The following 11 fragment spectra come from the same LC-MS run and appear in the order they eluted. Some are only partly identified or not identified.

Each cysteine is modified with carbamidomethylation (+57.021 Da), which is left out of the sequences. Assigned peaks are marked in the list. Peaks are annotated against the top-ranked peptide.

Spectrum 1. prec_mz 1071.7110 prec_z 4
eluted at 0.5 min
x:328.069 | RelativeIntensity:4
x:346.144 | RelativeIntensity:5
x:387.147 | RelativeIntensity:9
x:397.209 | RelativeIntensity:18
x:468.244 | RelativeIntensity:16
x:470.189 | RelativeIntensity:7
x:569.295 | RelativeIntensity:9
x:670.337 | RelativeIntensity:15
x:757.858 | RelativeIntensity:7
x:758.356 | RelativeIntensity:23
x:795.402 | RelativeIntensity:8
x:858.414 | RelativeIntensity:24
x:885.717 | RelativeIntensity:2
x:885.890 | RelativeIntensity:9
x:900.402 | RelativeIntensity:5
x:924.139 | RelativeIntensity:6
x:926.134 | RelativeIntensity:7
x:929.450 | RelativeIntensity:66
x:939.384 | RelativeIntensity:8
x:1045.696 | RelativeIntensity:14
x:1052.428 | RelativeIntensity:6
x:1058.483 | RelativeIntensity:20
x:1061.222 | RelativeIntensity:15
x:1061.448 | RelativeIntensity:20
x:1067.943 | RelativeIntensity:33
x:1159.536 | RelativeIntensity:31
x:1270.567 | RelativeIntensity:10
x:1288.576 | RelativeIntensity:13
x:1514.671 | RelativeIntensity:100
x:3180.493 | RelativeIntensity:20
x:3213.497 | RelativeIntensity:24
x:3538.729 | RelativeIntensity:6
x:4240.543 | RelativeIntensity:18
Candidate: no reliable match
Precursor neutral mass: 4282.815 Da

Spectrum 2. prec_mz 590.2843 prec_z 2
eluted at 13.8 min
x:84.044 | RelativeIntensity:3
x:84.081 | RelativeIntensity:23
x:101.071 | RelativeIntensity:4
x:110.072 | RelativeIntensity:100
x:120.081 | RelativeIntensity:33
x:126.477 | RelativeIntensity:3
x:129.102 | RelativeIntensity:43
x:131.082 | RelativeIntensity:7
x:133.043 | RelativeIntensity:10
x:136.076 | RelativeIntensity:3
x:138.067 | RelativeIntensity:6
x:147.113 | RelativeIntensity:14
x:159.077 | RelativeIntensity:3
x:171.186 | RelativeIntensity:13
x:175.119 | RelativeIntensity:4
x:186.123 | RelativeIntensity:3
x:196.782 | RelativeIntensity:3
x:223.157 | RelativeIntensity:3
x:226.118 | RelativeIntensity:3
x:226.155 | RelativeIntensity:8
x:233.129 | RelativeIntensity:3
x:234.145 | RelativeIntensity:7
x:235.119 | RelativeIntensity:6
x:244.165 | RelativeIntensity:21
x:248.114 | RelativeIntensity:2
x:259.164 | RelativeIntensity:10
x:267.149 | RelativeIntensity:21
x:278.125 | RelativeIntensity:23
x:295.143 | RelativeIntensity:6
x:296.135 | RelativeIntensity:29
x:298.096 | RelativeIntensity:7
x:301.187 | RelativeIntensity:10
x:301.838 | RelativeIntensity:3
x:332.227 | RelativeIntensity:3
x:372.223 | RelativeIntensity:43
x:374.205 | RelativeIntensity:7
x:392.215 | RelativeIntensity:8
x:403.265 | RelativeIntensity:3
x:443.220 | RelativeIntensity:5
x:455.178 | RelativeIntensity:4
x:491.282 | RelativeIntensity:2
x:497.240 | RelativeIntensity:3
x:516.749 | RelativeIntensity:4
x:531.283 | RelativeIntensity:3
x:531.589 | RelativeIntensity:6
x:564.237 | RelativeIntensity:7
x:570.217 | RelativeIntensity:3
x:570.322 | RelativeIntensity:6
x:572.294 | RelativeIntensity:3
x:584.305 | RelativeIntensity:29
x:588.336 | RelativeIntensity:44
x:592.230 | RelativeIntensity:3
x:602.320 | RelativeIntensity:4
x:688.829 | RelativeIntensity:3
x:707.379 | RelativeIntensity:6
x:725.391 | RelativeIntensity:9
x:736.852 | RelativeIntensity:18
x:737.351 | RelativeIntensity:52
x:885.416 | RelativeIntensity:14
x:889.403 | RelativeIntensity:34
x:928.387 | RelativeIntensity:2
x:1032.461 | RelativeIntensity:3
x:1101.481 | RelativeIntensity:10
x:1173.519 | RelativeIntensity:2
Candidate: unassigned
Precursor neutral mass: 1178.554 Da

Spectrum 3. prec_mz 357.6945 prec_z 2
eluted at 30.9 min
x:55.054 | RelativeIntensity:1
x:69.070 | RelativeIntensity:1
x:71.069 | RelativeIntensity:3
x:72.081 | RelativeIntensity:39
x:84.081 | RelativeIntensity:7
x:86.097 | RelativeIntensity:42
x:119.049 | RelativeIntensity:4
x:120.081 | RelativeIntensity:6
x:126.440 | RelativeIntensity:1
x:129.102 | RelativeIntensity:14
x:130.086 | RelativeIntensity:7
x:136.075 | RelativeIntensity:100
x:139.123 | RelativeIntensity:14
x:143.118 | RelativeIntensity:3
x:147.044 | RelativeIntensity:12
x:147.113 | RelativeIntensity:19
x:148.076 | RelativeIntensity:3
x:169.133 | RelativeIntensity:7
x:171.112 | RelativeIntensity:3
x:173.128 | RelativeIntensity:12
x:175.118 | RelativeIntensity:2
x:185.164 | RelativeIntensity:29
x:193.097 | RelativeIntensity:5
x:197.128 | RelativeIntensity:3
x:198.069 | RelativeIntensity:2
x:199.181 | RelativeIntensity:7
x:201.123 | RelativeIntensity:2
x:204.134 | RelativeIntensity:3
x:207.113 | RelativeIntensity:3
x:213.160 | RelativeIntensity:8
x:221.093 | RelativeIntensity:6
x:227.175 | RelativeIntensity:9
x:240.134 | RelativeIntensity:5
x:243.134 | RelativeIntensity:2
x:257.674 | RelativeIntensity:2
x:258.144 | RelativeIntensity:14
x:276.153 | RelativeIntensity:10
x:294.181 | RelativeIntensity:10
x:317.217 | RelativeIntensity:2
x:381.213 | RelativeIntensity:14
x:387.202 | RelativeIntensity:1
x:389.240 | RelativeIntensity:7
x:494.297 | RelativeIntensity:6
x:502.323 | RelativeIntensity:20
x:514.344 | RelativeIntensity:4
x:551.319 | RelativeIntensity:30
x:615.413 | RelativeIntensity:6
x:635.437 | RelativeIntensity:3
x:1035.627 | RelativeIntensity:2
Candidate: not identified
Precursor neutral mass: 713.374 Da

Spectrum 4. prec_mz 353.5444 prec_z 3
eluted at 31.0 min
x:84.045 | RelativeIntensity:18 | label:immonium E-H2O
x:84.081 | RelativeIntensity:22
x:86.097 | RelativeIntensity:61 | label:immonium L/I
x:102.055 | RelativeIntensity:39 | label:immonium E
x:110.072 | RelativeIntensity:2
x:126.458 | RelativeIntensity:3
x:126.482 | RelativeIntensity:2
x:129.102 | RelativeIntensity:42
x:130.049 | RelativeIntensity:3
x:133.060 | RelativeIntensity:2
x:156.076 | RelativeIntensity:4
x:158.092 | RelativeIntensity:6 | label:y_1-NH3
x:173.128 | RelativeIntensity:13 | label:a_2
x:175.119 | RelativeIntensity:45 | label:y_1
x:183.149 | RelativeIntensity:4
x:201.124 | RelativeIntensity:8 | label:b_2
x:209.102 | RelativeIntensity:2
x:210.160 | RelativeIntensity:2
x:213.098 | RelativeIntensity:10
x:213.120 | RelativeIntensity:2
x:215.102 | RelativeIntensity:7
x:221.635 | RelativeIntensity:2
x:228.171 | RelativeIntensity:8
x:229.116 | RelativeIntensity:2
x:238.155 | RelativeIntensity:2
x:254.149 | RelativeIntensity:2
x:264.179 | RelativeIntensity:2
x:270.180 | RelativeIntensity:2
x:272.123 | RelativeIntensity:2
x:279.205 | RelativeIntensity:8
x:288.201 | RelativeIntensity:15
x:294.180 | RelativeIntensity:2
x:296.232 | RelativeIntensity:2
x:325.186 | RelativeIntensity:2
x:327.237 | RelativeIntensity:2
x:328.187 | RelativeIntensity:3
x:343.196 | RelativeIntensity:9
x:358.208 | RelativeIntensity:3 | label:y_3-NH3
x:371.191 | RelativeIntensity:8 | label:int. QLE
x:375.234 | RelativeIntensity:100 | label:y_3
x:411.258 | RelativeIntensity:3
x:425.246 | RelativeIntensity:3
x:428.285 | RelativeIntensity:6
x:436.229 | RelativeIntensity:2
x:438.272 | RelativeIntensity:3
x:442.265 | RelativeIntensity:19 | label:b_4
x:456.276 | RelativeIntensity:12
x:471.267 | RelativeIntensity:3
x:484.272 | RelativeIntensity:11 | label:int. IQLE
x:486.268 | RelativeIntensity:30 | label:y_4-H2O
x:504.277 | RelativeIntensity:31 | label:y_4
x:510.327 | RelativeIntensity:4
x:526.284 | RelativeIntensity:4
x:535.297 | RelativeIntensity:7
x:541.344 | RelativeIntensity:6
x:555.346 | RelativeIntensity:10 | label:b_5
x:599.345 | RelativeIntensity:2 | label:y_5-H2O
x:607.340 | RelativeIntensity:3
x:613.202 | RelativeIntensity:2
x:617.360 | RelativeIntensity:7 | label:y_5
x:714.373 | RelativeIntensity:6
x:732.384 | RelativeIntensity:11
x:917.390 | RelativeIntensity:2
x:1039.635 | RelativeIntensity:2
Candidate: SLIQLEISR
Confidence: very low, 30%
Precursor neutral mass: 1057.611 Da

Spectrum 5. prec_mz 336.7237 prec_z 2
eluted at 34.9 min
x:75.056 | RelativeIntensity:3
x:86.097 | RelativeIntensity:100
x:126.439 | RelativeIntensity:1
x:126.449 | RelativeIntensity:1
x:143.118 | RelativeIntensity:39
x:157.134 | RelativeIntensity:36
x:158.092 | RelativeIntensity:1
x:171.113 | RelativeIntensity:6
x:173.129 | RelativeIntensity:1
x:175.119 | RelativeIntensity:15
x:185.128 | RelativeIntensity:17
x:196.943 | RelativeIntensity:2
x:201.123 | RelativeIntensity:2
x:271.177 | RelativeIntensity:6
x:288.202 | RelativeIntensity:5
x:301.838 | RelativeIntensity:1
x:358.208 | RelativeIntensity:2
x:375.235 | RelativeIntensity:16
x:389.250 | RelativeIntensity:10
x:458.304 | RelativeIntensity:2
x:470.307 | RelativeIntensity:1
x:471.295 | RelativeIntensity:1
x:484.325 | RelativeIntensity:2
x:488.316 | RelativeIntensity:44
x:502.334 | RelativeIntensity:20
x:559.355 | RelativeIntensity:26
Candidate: no peptide assigned
Precursor neutral mass: 671.433 Da

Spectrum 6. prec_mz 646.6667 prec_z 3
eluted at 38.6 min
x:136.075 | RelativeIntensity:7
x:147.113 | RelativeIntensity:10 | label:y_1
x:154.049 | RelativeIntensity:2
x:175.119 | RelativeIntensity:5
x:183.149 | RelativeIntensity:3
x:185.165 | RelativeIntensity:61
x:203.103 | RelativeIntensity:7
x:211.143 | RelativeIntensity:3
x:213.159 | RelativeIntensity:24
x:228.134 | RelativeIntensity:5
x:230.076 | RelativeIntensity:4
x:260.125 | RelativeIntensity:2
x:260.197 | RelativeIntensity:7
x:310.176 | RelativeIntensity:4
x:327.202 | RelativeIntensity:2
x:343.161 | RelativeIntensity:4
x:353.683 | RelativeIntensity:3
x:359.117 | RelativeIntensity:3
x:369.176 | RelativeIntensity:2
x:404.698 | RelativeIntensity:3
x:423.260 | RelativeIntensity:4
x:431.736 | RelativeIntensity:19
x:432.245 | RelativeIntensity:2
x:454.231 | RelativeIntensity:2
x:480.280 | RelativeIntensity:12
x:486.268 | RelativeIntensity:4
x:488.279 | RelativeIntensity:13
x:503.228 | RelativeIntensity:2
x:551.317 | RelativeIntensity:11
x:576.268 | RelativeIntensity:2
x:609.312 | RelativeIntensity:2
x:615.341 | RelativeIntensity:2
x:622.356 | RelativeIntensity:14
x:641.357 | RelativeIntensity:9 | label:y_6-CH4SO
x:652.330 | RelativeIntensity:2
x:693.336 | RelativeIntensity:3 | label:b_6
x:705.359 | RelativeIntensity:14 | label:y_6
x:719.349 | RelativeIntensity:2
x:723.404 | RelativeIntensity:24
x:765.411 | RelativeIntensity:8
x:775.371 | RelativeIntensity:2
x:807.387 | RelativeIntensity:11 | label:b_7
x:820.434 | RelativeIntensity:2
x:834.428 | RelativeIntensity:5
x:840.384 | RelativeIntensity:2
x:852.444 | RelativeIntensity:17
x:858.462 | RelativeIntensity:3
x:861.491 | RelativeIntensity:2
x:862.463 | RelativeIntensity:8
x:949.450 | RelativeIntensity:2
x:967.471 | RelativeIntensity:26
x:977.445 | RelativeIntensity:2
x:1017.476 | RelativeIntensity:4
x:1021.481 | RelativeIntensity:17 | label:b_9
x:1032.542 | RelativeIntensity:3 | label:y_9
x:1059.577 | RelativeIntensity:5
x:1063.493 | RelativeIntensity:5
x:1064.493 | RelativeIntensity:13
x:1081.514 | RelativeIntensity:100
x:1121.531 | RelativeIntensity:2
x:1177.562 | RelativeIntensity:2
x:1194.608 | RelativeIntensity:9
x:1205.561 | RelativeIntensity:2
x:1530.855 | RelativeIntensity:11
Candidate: HRGDNLNVDVLPQVM(ox)SK
Confidence: low, 55%
Precursor neutral mass: 1936.978 Da
Further peaks fit a co-eluting peptide: VLNDETAAGYLK (2+), giving b_2 at 213.159, y_2 at 260.197, b_3 at 327.202, y_3 at 423.260, y_4 at 480.280, y_5 at 551.317, y_6 at 622.356, y_7 at 723.404, y_8 at 852.444, y_9 at 967.471, y_10 at 1081.514

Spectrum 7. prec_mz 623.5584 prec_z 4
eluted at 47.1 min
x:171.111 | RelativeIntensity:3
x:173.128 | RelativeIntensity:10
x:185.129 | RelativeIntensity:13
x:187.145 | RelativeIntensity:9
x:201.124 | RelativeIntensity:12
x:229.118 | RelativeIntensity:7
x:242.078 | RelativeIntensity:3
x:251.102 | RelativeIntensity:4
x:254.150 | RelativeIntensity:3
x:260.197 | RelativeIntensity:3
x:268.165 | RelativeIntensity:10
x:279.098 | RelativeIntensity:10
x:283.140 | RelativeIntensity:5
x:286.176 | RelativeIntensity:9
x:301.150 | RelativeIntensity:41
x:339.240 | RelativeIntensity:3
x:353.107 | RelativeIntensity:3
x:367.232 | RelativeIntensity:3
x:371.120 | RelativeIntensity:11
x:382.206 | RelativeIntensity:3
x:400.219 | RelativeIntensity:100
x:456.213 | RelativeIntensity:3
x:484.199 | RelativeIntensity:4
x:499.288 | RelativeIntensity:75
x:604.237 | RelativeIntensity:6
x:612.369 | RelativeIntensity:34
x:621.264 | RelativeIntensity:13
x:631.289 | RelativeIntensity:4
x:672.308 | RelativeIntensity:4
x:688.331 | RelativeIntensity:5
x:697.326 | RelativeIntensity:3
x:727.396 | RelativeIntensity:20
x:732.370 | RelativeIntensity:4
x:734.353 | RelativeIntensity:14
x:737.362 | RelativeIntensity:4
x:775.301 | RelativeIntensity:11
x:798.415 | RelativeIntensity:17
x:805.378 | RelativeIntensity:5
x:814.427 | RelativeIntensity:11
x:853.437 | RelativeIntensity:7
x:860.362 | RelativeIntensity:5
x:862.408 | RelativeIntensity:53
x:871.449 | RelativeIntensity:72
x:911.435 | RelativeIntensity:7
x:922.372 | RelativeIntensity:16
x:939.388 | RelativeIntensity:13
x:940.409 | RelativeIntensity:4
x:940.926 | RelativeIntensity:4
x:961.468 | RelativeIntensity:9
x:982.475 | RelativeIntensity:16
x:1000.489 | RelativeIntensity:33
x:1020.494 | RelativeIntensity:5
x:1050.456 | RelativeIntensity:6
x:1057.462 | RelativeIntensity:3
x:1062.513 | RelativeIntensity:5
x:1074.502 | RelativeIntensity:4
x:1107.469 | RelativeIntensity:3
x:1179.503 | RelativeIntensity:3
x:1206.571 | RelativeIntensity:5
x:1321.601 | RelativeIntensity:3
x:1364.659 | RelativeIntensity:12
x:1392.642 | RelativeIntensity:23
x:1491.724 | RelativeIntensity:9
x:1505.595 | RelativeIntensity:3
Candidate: unidentified
Precursor neutral mass: 2490.204 Da

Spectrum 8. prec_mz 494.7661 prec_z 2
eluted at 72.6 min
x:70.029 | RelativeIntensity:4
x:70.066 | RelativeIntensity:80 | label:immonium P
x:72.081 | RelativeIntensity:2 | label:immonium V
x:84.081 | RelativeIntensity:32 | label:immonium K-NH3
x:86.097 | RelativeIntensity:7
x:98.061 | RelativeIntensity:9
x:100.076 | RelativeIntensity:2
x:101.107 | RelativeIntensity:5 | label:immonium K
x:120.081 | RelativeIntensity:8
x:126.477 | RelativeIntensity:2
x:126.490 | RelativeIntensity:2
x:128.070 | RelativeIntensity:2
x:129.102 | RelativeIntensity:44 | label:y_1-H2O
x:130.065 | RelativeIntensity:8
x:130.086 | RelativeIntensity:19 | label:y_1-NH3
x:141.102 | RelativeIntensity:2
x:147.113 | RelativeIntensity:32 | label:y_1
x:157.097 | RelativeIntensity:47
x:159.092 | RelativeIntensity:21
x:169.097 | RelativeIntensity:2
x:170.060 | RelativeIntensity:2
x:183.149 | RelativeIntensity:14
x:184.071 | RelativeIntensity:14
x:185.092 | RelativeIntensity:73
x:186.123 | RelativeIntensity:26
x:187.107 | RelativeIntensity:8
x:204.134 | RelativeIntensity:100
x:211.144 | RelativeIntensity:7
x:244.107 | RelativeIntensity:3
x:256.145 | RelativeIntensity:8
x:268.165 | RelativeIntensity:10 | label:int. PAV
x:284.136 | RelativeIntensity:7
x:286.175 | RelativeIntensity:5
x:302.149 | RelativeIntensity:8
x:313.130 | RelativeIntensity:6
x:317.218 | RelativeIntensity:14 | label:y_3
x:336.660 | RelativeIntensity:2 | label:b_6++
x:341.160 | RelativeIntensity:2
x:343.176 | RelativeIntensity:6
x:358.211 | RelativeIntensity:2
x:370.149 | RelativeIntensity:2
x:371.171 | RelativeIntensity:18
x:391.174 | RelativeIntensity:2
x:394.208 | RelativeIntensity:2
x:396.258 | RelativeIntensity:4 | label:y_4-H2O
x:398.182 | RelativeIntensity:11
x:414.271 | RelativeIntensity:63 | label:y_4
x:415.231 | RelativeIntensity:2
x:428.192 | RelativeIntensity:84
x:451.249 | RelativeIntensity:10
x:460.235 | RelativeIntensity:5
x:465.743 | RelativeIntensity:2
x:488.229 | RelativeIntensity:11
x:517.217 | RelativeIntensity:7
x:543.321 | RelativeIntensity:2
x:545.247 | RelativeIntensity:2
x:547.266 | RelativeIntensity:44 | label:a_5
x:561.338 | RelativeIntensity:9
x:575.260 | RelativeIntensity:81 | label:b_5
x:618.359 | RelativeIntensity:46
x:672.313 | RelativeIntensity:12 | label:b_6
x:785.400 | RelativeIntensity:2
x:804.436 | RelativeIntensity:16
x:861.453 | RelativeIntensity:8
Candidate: RMASEPAVK
Confidence: low, 45%
Next best: SRSPM(ox)PGLK (very low, 5%)
Precursor neutral mass: 987.518 Da

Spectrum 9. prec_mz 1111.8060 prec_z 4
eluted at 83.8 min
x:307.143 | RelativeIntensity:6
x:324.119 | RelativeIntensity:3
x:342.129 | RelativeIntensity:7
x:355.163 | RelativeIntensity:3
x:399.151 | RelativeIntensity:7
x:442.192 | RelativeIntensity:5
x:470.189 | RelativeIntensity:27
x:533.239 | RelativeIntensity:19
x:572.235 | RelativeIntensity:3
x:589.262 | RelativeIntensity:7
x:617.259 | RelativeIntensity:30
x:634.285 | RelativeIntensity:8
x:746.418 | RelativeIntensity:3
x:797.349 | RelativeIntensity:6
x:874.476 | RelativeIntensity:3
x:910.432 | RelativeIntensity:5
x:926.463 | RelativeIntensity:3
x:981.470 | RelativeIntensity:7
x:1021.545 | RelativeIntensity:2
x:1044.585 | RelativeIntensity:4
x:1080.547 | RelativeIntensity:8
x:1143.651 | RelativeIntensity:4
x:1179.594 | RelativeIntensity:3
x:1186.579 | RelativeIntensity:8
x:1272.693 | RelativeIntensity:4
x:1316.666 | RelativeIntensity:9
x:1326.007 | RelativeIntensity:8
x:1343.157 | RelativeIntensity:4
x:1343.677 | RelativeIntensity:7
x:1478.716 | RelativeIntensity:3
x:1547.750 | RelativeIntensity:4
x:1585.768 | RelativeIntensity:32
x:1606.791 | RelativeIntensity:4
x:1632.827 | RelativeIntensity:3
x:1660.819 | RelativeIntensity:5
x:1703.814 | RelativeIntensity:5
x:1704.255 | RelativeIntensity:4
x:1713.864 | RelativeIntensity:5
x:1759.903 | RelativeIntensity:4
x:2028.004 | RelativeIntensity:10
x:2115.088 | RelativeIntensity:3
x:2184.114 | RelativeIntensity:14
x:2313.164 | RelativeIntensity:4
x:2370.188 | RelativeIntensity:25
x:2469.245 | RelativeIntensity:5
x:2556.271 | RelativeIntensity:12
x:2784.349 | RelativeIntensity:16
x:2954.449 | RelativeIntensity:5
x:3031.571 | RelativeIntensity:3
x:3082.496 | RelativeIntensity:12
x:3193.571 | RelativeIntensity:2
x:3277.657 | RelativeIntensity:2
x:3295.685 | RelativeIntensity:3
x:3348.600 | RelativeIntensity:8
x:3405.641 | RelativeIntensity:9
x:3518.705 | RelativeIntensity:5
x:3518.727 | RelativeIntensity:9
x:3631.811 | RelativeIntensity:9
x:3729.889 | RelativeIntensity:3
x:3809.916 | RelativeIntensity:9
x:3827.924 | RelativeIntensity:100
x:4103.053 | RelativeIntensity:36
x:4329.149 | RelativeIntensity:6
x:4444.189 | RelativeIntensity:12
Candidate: no confident match
Precursor neutral mass: 4443.195 Da

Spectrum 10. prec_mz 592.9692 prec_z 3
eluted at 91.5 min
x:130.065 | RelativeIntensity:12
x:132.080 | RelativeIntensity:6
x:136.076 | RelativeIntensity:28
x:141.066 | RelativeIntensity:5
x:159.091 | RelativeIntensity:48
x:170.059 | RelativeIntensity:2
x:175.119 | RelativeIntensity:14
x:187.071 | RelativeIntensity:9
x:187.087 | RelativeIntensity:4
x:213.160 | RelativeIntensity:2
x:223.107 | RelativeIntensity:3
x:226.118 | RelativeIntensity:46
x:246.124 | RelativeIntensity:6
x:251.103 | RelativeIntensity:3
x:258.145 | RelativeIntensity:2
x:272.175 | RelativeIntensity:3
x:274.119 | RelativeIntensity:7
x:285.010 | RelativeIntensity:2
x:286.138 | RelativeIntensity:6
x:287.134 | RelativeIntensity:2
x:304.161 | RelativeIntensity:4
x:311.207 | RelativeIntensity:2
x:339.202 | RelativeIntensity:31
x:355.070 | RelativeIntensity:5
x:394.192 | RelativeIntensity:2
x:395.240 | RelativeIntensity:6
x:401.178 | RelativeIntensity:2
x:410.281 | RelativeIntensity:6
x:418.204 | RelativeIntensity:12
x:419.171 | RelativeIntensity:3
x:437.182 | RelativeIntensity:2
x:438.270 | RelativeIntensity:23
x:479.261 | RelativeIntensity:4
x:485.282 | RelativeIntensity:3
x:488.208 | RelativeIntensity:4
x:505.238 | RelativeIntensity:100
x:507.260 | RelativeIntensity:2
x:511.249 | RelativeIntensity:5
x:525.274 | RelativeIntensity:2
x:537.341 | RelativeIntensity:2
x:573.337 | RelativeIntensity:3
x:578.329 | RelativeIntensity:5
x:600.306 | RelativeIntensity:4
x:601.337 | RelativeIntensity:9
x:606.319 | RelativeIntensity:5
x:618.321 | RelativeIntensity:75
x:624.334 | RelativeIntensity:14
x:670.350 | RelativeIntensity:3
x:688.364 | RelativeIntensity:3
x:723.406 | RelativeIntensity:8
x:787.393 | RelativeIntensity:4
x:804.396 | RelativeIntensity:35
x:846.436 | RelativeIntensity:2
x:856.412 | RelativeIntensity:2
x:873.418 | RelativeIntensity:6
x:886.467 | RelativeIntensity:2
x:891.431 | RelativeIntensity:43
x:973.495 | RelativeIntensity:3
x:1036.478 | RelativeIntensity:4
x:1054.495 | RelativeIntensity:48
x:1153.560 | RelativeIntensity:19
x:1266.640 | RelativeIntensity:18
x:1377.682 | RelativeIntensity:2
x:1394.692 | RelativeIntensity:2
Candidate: unknown
Precursor neutral mass: 1775.886 Da

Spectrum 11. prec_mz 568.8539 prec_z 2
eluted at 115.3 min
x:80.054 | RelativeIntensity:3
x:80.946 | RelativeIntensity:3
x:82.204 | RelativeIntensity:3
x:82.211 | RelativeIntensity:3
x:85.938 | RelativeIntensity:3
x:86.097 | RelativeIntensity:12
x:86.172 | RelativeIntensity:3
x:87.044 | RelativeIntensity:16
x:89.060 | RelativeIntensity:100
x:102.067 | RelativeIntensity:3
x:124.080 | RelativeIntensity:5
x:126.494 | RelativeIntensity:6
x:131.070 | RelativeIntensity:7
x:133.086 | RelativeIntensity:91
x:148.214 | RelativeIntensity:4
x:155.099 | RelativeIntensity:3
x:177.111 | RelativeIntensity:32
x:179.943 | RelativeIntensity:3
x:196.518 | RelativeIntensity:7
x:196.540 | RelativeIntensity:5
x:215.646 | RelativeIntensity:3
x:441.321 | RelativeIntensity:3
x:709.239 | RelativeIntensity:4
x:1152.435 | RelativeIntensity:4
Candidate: not identified
Precursor neutral mass: 1135.693 Da

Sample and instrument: The sample was obtained from Sordaria macrospora. Conditions of this sample: strain: R19027 (wild type); genotype: wild type; genome: PRJNA391581; material: mycelium; time: 7 days; medium: BMM liquid medium; method: trypsin digestion, pH 8. Digestion enzyme: trypsin.